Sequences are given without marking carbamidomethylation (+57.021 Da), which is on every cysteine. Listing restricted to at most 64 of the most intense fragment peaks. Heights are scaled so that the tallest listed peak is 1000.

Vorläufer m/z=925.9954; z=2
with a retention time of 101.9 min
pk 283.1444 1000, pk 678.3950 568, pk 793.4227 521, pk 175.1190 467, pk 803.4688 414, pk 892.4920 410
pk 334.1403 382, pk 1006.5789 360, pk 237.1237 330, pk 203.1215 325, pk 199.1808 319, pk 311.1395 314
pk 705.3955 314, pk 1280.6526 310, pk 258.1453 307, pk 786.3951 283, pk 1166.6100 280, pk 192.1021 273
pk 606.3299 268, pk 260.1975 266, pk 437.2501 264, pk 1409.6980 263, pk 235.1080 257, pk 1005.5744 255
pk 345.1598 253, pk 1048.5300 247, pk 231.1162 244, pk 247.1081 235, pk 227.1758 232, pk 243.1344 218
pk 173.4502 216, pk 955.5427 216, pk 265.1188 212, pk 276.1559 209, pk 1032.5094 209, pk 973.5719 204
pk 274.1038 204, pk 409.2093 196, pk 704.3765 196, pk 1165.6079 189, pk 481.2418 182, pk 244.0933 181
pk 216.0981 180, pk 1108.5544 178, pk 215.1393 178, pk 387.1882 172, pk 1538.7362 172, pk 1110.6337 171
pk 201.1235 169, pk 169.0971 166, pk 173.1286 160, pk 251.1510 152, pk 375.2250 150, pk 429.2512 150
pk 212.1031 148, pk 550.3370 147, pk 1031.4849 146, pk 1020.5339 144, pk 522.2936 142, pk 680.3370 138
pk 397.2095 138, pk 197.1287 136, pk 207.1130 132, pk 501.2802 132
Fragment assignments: y2 = 276.1559, y3 = 375.2250, y7 = 803.4688, y9 = 973.5719, y10 = 1110.6337, y13²⁺ = 705.3955, b2 = 231.1162, b3 = 345.1598, b10 = 1048.5300, y2-H2O = 258.1453, a2 = 203.1215, a10 = 1020.5339, int(PAIN[Deamidated]) = 397.2095, int(LPAF) = 429.2512
Best hit: MVNPAIN[Deamidated]HGLPAFLVEK (95%)
Calculated monoisotopic mass: 1849.9760 Da
Precursor error: +0.1 ppm
Explained intensity: 20%
From protein: Histidine ammonia-lyase (hutH, D5RDU3)
Residues: 363-379
Species: Fusobacterium nucleatum
Precursor neutral mass: 1849.976 Da
Stretches of unproven order: M1-V2, A5-N7, G9-L10, P11-L14, E16-K17

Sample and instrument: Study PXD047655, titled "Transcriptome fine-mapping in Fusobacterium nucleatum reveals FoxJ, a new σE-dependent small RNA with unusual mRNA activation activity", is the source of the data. This sample is of Fusobacterium nucleatum subsp. nucleatum ATCC 23726 origin. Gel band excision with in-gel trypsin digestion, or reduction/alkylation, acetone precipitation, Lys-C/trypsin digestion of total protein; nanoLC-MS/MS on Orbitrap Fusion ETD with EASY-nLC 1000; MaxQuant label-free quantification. Cleavage enzyme: trypsin. Data were collected with HCD fragmentation on Orbitrap Fusion.